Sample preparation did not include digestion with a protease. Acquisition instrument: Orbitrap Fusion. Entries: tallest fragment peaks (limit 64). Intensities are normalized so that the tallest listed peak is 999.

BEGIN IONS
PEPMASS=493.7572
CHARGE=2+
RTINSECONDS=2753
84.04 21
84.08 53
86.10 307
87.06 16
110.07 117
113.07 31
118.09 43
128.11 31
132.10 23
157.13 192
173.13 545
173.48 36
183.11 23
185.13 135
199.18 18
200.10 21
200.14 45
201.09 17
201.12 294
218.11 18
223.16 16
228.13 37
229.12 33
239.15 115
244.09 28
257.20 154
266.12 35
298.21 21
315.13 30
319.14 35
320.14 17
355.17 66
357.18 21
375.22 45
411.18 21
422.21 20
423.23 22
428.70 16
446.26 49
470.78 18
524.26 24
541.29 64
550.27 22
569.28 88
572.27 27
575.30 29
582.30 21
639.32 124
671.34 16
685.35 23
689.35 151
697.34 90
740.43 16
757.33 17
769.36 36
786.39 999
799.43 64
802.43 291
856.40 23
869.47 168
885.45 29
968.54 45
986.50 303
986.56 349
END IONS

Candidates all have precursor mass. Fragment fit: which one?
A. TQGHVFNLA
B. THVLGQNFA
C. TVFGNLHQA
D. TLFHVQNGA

Candidate C, TVFGNLHQA. Matching b and y ions: 1 for A, 1 for B, 6 for C and 1 for D.

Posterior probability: 0.99
Annotated peaks: {"786.39": "y7", "173.13": "a2", "86.10": "imm. L/I", "201.12": "b2", "639.32": "y6", "110.07": "imm. H", "355.17": "y3", "200.14": "internal NL-CO", "228.13": "internal NL", "769.36": "y7-NH3", "266.12": "internal HQ", "319.14": "internal FGN", "183.11": "b2-H2O", "84.04": "imm. Q-NH3", "200.10": "y2-H2O", "582.30": "y5", "422.21": "internal GNLH", "218.11": "y2", "201.09": "y2-NH3", "87.06": "imm. N"}
Probably co-isolated: ALLNEAKEV, 2+, precursor 493.78. Ions: y1 118.09, b2 185.13, b3 298.21, y3 375.22, y4 446.26, y5 575.30, y6 689.35, b7 740.43, y7 802.43, b8 869.47